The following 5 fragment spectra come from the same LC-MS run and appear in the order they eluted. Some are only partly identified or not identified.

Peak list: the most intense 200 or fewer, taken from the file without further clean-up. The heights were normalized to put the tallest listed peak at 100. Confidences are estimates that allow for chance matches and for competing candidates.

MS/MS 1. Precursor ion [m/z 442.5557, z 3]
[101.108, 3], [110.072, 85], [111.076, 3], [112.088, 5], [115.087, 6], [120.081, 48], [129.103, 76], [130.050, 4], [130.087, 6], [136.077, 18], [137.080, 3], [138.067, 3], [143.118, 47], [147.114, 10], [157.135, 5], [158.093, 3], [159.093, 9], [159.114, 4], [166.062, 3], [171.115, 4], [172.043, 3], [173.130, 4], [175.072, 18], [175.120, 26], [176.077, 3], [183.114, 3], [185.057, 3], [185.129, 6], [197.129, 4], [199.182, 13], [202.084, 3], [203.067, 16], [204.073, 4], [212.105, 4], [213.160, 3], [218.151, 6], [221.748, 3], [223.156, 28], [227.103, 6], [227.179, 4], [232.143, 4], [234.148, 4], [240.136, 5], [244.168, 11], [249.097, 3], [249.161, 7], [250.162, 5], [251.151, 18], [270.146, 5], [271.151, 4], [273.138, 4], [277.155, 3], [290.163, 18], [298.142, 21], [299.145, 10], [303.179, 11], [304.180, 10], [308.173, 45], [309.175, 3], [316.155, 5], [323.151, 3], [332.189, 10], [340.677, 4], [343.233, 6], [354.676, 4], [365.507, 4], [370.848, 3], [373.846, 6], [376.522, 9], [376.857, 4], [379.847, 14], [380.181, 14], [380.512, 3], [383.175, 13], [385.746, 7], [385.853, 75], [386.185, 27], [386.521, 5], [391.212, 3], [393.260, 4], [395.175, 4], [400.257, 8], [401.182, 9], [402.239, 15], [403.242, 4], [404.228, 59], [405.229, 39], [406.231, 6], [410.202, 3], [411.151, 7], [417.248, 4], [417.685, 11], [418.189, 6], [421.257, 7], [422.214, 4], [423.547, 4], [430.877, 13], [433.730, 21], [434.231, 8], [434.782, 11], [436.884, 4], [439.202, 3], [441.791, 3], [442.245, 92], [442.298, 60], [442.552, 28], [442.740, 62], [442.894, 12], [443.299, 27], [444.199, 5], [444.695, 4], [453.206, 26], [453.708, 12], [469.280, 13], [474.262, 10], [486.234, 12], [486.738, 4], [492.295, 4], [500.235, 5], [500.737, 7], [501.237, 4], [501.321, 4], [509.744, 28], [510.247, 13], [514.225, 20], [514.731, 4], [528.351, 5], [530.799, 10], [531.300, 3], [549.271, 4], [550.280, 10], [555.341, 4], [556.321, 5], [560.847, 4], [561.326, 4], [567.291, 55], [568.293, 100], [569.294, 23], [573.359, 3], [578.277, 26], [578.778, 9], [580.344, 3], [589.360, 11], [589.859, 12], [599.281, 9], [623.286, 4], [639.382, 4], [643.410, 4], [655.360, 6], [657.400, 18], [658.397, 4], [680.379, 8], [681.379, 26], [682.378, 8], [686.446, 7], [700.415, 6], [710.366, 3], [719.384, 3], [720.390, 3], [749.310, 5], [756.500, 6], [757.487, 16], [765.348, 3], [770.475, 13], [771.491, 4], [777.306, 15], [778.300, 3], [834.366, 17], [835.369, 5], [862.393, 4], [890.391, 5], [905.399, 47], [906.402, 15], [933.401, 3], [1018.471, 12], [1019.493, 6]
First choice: no reliable match

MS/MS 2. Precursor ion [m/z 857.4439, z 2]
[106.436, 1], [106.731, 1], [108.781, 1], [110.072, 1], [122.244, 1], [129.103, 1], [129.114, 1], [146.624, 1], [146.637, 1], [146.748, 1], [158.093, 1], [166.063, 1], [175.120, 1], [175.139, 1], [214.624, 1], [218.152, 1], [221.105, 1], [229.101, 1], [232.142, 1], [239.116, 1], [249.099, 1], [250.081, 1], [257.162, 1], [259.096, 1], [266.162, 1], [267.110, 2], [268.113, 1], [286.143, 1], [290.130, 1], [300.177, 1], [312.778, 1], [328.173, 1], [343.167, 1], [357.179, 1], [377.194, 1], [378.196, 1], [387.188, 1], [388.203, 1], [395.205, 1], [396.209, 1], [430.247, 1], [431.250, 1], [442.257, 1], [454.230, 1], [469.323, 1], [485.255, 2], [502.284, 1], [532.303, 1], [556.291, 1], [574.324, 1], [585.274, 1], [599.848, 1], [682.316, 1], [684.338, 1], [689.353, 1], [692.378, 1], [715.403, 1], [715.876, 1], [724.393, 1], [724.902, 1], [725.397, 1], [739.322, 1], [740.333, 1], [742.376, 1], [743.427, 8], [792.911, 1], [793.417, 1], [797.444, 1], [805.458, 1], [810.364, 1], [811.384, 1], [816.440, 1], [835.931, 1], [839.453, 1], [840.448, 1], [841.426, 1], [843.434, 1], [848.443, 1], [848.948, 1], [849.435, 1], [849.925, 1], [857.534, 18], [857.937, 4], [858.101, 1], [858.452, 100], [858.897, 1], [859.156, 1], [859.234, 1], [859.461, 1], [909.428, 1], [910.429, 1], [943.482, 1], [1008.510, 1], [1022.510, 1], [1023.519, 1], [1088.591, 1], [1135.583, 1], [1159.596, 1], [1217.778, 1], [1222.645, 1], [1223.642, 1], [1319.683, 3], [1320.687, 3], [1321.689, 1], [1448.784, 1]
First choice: no reliable match

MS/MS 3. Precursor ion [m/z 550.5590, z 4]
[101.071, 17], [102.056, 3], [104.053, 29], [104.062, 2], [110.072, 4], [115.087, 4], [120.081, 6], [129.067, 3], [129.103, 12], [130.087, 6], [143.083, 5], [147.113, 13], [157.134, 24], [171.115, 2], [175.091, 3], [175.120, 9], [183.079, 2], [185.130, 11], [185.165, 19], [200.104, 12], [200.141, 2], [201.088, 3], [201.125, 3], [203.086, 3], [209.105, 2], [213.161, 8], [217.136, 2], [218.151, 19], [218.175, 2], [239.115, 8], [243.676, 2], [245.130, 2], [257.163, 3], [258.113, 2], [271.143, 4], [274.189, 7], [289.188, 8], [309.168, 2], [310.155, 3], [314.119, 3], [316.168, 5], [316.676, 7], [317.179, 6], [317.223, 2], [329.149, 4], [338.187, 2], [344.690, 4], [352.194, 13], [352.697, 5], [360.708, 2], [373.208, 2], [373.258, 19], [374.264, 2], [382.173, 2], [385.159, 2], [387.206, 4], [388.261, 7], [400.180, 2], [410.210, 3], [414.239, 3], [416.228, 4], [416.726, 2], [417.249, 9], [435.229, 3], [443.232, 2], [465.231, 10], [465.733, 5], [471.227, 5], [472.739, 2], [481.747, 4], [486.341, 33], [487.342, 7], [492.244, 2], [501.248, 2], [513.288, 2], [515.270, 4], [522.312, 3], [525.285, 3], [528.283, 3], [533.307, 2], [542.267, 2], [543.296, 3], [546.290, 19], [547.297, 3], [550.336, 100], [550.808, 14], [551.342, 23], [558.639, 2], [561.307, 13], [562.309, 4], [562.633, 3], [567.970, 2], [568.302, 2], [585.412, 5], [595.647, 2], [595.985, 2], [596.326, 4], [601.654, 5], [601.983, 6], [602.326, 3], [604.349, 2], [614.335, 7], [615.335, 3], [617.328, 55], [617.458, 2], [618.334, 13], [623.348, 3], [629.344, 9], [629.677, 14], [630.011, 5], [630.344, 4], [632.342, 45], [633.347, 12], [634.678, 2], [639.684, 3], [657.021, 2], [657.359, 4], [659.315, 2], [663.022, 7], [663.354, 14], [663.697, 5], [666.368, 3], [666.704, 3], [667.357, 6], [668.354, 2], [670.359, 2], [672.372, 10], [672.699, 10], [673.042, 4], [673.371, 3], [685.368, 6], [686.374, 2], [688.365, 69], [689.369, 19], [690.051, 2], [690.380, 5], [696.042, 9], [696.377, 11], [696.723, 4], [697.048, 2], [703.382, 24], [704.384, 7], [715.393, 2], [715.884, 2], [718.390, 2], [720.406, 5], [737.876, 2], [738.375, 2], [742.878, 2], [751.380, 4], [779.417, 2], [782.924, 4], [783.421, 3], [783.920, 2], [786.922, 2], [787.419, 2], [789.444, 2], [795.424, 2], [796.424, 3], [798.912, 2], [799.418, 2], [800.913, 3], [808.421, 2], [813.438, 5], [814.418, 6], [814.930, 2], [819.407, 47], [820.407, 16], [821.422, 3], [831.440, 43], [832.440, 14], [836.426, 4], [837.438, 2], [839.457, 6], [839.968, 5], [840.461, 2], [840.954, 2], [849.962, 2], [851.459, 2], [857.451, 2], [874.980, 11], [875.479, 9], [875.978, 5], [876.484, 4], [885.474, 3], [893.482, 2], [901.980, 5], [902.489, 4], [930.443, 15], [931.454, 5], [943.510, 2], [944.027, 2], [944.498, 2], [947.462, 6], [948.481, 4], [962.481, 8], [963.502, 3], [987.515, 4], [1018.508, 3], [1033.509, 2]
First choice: no reliable match

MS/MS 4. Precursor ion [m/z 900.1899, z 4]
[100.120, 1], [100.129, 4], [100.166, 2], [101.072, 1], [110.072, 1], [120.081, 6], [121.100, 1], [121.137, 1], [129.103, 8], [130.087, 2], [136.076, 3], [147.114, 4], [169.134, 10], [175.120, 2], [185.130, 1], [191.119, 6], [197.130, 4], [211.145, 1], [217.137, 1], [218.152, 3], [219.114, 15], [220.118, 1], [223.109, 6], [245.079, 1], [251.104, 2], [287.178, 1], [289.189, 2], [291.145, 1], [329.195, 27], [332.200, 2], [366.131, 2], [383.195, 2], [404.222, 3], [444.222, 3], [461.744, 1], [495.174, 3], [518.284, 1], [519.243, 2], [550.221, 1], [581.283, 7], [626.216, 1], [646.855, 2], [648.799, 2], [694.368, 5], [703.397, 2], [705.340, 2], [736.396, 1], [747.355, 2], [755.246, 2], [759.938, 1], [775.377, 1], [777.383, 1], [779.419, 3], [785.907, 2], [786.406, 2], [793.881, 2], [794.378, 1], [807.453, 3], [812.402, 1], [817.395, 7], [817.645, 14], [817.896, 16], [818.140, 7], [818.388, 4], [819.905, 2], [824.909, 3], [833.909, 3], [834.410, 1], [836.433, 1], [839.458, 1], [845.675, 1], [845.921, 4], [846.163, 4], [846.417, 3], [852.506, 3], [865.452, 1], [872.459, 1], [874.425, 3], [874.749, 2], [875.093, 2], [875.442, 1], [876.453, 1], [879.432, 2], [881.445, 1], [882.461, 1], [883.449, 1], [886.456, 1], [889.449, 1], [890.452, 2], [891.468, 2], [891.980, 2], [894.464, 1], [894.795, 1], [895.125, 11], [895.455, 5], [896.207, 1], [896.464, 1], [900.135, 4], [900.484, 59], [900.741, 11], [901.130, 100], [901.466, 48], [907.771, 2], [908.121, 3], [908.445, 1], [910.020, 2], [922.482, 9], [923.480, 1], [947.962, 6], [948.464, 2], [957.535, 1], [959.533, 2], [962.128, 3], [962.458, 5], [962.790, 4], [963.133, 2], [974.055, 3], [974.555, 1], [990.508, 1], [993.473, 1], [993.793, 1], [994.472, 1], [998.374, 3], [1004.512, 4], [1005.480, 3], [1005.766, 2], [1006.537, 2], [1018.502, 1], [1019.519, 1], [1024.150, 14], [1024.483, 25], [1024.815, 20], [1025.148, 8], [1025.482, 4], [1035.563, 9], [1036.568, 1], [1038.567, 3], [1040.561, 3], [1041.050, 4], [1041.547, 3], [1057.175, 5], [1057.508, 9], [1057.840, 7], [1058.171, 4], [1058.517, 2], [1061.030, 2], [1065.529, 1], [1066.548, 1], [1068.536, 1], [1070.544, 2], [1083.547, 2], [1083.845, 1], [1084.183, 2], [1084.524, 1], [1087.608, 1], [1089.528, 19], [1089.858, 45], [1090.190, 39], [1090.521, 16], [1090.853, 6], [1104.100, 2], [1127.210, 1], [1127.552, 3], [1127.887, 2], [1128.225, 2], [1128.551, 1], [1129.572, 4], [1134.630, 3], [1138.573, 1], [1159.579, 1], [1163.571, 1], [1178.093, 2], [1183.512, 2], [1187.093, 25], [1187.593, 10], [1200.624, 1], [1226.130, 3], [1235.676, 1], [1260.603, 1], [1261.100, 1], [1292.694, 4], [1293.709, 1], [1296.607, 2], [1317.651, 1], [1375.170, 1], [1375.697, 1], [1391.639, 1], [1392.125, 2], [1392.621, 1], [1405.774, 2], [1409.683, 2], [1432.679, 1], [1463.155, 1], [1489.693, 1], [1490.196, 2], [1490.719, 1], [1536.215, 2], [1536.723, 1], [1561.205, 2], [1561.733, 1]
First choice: FALPVGEYSTVGWGYRLDRYELYDIDDDAAK
Match probability: 0.90
Other contenders: none in contention
What each peak is: {"120.081": "imm(F)", "129.103": "y1-H2O", "130.087": "y1-NH3", "136.076": "imm(Y)", "147.114": "y1", "191.119": "a2", "218.152": "y2", "219.114": "b2", "220.118": "b2 M+1", "289.189": "y3", "332.200": "b3", "383.195": "PVGE internal", "404.222": "y4", "519.243": "y5", "747.355": "y7", "793.881": "y13(2+)", "794.378": "y13(2+) M+1", "817.395": "y28(4+)", "817.645": "y28(4+) M+1", "817.896": "y28(4+) M+2", "818.140": "y28(4+) M+3", "883.449": "b16-H2O(2+)", "907.771": "y23(3+)", "962.128": "y24(3+)", "962.458": "y24(3+) M+1", "962.790": "y24(3+) M+2", "963.133": "y24(3+) M+3", "1024.150": "y26(3+)", "1024.483": "y26(3+) M+1", "1024.815": "y26(3+) M+2", "1025.148": "y26(3+) M+3", "1057.175": "y27(3+)", "1057.508": "y27(3+) M+1", "1057.840": "y27(3+) M+2", "1058.171": "y27(3+) M+3", "1065.529": "b10", "1089.528": "y28(3+)", "1089.858": "y28(3+) M+1", "1090.190": "y28(3+) M+2", "1090.521": "y28(3+) M+3", "1127.210": "y29(3+)", "1127.552": "y29(3+) M+1", "1127.887": "y29(3+) M+2", "1128.225": "y29(3+) M+3", "1317.651": "y22(2+)"}
Another precursor seems to contribute: SYDEMEKDGKILGTVIDILHDPGR [z=3] - y1 175.120, b2 251.104, y3 329.195, b3 366.131, y4 444.222, b4 495.174, y5 581.283, b5 626.216, y6 694.368, y7 807.453, y8 922.482, y9 1035.563, y10 1134.630, b12 1409.683

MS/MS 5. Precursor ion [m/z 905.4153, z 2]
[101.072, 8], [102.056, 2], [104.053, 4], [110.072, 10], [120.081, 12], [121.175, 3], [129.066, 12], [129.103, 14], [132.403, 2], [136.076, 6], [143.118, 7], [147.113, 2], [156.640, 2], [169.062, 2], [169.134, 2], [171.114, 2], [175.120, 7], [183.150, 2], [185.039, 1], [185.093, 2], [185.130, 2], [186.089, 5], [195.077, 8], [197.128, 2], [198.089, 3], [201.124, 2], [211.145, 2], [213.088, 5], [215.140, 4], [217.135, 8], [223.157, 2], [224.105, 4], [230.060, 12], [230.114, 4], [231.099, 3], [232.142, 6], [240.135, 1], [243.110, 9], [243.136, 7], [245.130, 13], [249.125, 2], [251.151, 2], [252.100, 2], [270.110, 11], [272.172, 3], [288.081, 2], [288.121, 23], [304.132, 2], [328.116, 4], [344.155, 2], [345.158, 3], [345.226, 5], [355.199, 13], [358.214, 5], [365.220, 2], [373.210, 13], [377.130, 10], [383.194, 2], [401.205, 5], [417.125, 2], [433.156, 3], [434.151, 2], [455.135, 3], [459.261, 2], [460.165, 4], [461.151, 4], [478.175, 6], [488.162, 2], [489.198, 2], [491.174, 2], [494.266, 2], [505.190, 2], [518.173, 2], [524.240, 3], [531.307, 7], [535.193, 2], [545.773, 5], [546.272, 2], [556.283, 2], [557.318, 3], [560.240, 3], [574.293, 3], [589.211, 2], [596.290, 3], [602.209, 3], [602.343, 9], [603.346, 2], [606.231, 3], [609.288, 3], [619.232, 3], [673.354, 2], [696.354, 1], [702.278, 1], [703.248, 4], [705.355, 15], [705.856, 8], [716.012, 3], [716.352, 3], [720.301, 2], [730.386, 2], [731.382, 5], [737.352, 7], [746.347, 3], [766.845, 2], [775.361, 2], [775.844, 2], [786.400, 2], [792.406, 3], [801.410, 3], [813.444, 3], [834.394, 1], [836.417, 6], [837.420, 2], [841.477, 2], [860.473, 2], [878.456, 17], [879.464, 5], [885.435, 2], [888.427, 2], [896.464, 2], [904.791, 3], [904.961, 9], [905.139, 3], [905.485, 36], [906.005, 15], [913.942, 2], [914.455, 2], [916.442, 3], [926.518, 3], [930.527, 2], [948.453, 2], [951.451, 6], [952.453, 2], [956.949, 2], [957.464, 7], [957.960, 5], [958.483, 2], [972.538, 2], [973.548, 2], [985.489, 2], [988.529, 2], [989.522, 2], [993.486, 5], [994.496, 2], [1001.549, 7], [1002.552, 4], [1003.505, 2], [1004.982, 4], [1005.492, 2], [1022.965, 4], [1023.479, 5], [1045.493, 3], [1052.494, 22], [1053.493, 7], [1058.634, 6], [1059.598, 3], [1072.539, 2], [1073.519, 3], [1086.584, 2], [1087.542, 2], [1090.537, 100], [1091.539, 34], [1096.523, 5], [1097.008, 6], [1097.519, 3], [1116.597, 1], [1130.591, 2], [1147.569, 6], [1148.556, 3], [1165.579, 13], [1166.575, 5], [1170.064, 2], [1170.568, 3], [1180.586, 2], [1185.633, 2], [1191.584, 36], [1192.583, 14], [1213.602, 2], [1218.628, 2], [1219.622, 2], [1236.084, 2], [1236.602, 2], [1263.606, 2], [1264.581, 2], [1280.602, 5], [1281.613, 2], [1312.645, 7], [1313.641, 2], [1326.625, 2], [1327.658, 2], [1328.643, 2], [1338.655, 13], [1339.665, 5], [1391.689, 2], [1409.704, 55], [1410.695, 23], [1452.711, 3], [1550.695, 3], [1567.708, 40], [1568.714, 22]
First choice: unassigned
Seems to contain ions of: ETGIPFITDVQDEFAK [z=2] - y1 147.113, b2 231.099, b3 288.121, y3 365.220, b4 401.205, y5 609.288, y7 836.417, y9 1052.494, y10 1165.579, y11 1312.645, y12 1409.704

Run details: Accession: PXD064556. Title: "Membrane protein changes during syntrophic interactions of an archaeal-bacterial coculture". The study's record names Nitratidesulfovibrio vulgaris str. Hildenborough and Methanococcus maripaludis S2. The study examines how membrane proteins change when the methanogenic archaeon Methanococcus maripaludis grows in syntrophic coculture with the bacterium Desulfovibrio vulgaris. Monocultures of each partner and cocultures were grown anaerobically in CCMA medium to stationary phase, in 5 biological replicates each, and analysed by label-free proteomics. Recorded for this sample: material: whole cells; medium: CCMA medium, anaerobic, 37 °C; time: stationary phase. The protease here was trypsin. Setup: Orbitrap Exploris 480, HCD.